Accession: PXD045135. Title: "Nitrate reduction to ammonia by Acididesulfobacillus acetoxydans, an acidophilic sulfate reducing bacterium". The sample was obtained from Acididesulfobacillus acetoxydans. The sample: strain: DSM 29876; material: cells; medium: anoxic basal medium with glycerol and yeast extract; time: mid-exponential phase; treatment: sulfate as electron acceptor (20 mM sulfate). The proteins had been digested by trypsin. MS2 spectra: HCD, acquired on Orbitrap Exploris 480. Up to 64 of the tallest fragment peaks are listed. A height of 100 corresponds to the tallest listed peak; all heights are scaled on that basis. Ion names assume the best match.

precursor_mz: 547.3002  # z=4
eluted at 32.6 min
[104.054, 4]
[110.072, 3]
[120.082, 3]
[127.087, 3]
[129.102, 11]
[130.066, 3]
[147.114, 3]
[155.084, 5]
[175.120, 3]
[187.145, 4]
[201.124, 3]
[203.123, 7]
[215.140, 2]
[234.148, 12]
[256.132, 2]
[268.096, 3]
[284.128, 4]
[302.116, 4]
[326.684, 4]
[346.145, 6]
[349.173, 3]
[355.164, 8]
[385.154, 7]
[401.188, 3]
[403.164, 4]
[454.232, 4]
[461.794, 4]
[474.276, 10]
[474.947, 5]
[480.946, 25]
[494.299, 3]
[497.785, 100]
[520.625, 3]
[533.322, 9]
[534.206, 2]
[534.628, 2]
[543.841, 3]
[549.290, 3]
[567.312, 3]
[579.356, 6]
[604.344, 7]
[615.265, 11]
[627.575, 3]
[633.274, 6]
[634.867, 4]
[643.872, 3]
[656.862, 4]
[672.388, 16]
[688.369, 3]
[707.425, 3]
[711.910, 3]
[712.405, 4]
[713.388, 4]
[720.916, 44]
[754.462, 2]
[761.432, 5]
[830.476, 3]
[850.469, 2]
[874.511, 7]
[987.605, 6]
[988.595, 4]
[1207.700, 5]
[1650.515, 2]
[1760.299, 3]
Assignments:
y14++	720.916
y14+++	480.946
y13++	672.388
y2	234.148
b5-H2O	615.265
y1-H2O	129.102
internal PGEA	355.164
internal DWT-H2O	385.154
a2	203.123
y8	874.511
y11++	579.356
b3	346.145
b5	633.274
y9	987.605
y7	761.432
internal PGEAV	454.232
internal PGE	284.128
y14-NH3++	712.405
internal DWT	403.164
immonium M	104.054
y12-H2O++	634.867
y10++	543.841
y12++	643.872
y3	349.173
y1	147.114
y14-H2O++	711.910
y9++	494.299
Likeliest peptide: MVDWTIPGEAVILGRAKDSK
Confidence: 99%
Modified residues: none
Calculated mass: 2185.1565 Da
Error: +6.9 ppm
Backbone bonds with an ion: 13 of 19
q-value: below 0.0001
Protein match: CO-methylating acetyl-CoA synthase (DEACI_1304, A0A8S0WGF2)
Protein's organism: Acididesulfobacillus acetoxydans
Neutral mass: 2185.172 Da
Residues whose order the peaks leave open: M1-D3, W4-T5, G14-K17